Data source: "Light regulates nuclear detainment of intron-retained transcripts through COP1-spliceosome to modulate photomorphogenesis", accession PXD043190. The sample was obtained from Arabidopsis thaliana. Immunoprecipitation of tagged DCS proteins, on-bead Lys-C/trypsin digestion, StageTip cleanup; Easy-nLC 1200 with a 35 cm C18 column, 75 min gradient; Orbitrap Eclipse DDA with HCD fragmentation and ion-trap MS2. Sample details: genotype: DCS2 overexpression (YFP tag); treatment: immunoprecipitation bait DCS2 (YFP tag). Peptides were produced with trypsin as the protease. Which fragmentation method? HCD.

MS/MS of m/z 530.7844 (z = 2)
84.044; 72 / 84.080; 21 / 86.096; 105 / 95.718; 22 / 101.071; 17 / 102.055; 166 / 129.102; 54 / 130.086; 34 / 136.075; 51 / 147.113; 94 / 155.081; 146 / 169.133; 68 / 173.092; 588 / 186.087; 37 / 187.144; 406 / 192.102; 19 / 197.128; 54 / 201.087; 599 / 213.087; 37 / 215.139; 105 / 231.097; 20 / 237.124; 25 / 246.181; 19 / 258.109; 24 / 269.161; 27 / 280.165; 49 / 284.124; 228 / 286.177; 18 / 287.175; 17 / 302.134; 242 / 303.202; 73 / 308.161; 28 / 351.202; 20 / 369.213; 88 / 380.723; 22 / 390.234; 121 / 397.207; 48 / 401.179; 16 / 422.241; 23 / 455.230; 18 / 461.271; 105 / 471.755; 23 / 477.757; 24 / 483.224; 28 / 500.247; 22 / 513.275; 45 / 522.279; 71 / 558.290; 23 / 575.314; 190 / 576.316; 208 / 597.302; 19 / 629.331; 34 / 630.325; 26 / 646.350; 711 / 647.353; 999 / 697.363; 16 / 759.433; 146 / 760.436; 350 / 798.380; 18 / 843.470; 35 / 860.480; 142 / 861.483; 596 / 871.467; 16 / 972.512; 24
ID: AETIANASGVK
Assignment confidence: near certain
Close rivals: -
Chemical formula: C44H77N13O17
Precursor mass error: -1.7 ppm
Intensity explained: 58%
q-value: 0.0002
Fragment assignments: 147.113: y1, 246.181: y2, 303.202: y3, 390.234: y4, 461.271: y5, 575.314: y6, 646.350: y7, 759.433: y8, 860.480: y9, 201.087: b2, 302.134: b3, 129.102: y1-H2O, 130.086: y1-NH3, 286.177: y3-NH3, 558.290: y6-NH3, 629.331: y7-NH3, 284.124: b3-H2O, 397.207: b4-H2O, 173.092: a2, 186.087: internal AN, 187.144: internal TI-CO, 197.128: internal TI-H2O, 213.087: internal ET-H2O, 215.139: internal TI, 231.097: internal ET, 84.044: Imm-E-H2O, 84.080: Imm-K-NH3, 86.096: Imm-L/I, 102.055: Imm-E